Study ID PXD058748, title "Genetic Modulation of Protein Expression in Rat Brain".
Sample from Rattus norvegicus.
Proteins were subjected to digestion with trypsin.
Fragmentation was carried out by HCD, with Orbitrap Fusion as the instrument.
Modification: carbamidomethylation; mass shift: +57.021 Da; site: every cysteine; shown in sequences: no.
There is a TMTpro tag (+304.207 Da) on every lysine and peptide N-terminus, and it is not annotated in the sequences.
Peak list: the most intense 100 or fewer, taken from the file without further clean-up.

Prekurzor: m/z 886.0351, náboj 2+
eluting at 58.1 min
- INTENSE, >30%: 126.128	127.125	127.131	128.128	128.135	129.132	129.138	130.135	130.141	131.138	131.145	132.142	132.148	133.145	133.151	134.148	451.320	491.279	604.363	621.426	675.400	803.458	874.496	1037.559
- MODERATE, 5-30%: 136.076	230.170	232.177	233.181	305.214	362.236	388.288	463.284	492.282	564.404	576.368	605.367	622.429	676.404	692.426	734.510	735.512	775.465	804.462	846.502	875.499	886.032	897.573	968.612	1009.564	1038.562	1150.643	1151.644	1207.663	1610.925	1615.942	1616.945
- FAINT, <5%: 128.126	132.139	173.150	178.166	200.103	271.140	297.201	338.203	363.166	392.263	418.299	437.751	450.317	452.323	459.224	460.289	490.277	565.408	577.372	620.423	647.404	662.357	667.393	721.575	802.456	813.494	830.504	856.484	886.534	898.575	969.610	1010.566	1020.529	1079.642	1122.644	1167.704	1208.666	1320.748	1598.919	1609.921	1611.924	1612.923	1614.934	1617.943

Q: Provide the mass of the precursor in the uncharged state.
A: Using (m/z − 1.00728) × 2, the mass is 1770.056 Da.

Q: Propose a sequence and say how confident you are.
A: GEIAQAYIGLK - very high

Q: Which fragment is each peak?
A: y1 = 451.320, y2 = 564.404, y3 = 621.426, y4 = 734.510, y5 = 897.573, y6 = 968.612, y8 = 1167.704, b1 = 362.236, b2 = 491.279, b3 = 604.363, b4 = 675.400, b5 = 803.458, b6 = 874.496, b7 = 1037.559, b8 = 1150.643, b9 = 1207.663, b10 = 1320.748, y7-NH3 = 1079.642, b6-H2O = 856.484, b7-NH3 = 1020.529, a2 = 463.284, a3 = 576.368, a4 = 647.404, a5 = 775.465, a6 = 846.502, a7 = 1009.564, a8 = 1122.644, precursor^2+ = 886.032, internal-AQ = 200.103, internal-AQA = 271.140, internal-QAY = 363.166, imm(Y) = 136.076, whole tag = 305.214, reporter = 126.128, reporter = 127.125, reporter = 127.131, reporter = 128.126, reporter = 128.128, reporter = 128.135, reporter = 129.132, reporter = 129.138, reporter = 130.135, reporter = 130.141, reporter = 131.138, reporter = 131.145, reporter = 132.139, reporter = 132.142, reporter = 132.148, reporter = 133.145, reporter = 133.151, reporter = 134.148, y1 iso1 = 452.323, b2 iso1 = 492.282, y2 iso1 = 565.408, a3 iso1 = 577.372, b3 iso1 = 605.367, y3 iso1 = 622.429, b4 iso1 = 676.404, y4 iso1 = 735.512, b5 iso1 = 804.462, b6 iso1 = 875.499, precursor^2+ iso1 = 886.534, y5 iso1 = 898.575, y6 iso1 = 969.610, a7 iso1 = 1010.566, b7 iso1 = 1038.562, b8 iso1 = 1151.644, b9 iso1 = 1208.666